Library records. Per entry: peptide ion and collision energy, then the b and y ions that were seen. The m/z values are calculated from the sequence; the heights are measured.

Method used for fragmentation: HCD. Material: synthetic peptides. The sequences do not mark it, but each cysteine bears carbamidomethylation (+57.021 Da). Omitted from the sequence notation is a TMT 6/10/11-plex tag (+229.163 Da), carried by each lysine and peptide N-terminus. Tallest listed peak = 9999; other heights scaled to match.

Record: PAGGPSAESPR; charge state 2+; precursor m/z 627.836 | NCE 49
- mass=175.119;height=9999 y1
- mass=359.204;height=5698 y3
- mass=512.303;height=5000 b4
- mass=272.172;height=3999 y2
- mass=696.388;height=3701 b6
- mass=398.260;height=3200 b2
- mass=455.282;height=3200 b3
- mass=767.425;height=2099 b7
- mass=896.468;height=1999 b8
- mass=928.448;height=1700 y10
- mass=857.411;height=1200 y9

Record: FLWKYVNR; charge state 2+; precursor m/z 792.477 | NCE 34
- mass=377.239;height=9999 b1
- mass=175.119;height=9198 y1
- mass=490.323;height=7997 b2
- mass=705.421;height=5000 b7(2+)
- mass=648.399;height=4899 b6(2+)
- mass=1409.835;height=4399 b7
- mass=1207.715;height=4099 y7
- mass=1094.631;height=3899 y6
- mass=551.294;height=3100 y4
- mass=598.865;height=2800 b5(2+)
- mass=676.402;height=2500 b3
- mass=908.552;height=2400 y5
- mass=604.361;height=2300 y7(2+)
- mass=1033.660;height=2199 b4
- mass=289.162;height=1800 y2
- mass=547.819;height=1700 y6(2+)
- mass=388.230;height=1600 y3
- mass=1295.792;height=1500 b6
- mass=517.334;height=1300 b4(2+)
- mass=1196.723;height=1100 b5

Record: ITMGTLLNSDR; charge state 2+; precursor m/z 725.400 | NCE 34
- mass=175.119;height=9999 y1
- mass=343.254;height=6699 b1
- mass=1107.546;height=6498 y10
- mass=846.496;height=3300 b6
- mass=1275.682;height=3300 b10
- mass=733.412;height=2900 b5
- mass=444.302;height=2500 b2
- mass=875.458;height=2099 y8
- mass=959.580;height=2099 b7
- mass=1006.499;height=1700 y9
- mass=717.389;height=1500 y6
- mass=575.342;height=1400 b3
- mass=632.364;height=900 b4
- mass=1073.623;height=800 b8
- mass=377.178;height=700 y3
- mass=491.221;height=700 y4
- mass=604.305;height=600 y5
- mass=290.146;height=400 y2
- mass=1160.655;height=200 b9

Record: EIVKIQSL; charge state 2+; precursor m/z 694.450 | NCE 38
- mass=585.387;height=9999 b6(2+)
- mass=359.213;height=8900 b1
- mass=464.815;height=8798 b4(2+)
- mass=571.365;height=6699 b3
- mass=472.297;height=6201 b2
- mass=521.357;height=5800 b5(2+)
- mass=628.903;height=3300 b7(2+)
- mass=817.534;height=2700 y5
- mass=916.603;height=2400 y6
- mass=1029.687;height=1999 y7
- mass=928.623;height=700 b4
- mass=132.102;height=400 y1
- mass=219.134;height=400 y2
- mass=347.193;height=300 y3
- mass=515.347;height=200 y7(2+)
- mass=1041.707;height=200 b5

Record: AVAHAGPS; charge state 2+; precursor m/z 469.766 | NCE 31
- mass=203.103;height=9999 y2
- mass=304.690;height=9398 b4(2+)
- mass=368.719;height=7699 b6(2+)
- mass=471.313;height=6699 b3
- mass=608.372;height=6000 b4
- mass=340.208;height=4499 b5(2+)
- mass=736.430;height=4099 b6
- mass=679.409;height=3401 b5
- mass=260.124;height=3100 y3
- mass=417.245;height=1400 b7(2+)
- mass=331.161;height=1200 y4
- mass=400.276;height=1200 b2
- mass=106.050;height=1100 y1
- mass=301.207;height=800 b1

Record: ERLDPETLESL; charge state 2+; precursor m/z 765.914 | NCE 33
- mass=656.851;height=9999 b9(2+)
- mass=743.425;height=9501 b4
- mass=700.367;height=3601 b10(2+)
- mass=592.330;height=3000 b8(2+)
- mass=219.134;height=2400 y2
- mass=535.788;height=2400 b7(2+)
- mass=788.404;height=2199 y7
- mass=485.264;height=1500 b6(2+)
- mass=691.351;height=1300 y6
- mass=132.102;height=1000 y1
- mass=1312.695;height=700 b9
- mass=969.520;height=500 b6
- mass=1070.568;height=500 b7
- mass=1183.652;height=500 b8
- mass=348.177;height=400 y3
- mass=359.213;height=300 b1
- mass=515.314;height=300 b2
- mass=420.742;height=200 b5(2+)
- mass=562.308;height=200 y5
- mass=628.398;height=200 b3
- mass=1172.616;height=200 y10